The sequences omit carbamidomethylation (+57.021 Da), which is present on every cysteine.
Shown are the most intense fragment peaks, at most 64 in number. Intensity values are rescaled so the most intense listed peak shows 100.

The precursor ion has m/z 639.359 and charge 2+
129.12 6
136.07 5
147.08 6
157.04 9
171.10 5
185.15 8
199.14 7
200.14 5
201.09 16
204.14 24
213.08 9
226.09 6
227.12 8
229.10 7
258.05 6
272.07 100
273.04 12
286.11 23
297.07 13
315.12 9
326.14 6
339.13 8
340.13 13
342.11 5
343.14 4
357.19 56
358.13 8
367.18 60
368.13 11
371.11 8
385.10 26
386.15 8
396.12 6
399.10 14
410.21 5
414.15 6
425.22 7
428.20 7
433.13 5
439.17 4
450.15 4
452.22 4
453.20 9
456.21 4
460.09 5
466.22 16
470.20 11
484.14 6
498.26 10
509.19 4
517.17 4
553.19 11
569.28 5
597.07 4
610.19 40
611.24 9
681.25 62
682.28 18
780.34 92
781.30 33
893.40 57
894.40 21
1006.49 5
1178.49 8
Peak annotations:
147.08	y1
204.14	y2
367.18	y3
466.22	y4
553.19	y5
610.19	y6
681.25	y7
780.34	y8
893.40	y9
1006.49	y10
1178.49	y12
157.04	b2
272.07	b3
385.10	b4
498.26	b5
357.19	a4
470.20	a5
569.28	a6
136.07	immonium Y
368.13	y3 13C
386.15	b4 13C
611.24	y6 13C
682.28	y7 13C
781.30	y8 13C
894.40	y9 13C
Possible peptides:
  VGDIIVAGSVYGK	secure, 99%
Mods: none; Elemental formula: C58H96N14O18; Matched intensity: 71%; Cleavages seen: 12 of 12; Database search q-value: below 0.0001; Protein: Translation initiation factor IF-2 (infB, Q10XM3); Residues: 764-776; Neutral mass: 1276.703 Da; Residues whose order the peaks leave open: none

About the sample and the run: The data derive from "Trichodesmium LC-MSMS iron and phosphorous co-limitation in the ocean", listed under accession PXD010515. The sample analysed here came from Trichodesmium erythraeum IMS101. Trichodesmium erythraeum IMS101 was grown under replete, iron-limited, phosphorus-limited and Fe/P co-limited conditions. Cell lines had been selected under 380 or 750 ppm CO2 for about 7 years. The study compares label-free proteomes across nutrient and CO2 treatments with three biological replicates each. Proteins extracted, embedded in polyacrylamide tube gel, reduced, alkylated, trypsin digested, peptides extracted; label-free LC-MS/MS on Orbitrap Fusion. Experimental condition: strain: IMS101. Proteins were proteolysed with trypsin. Measured on Orbitrap Fusion. MS2 resolution: low (0.5 m/z tolerance).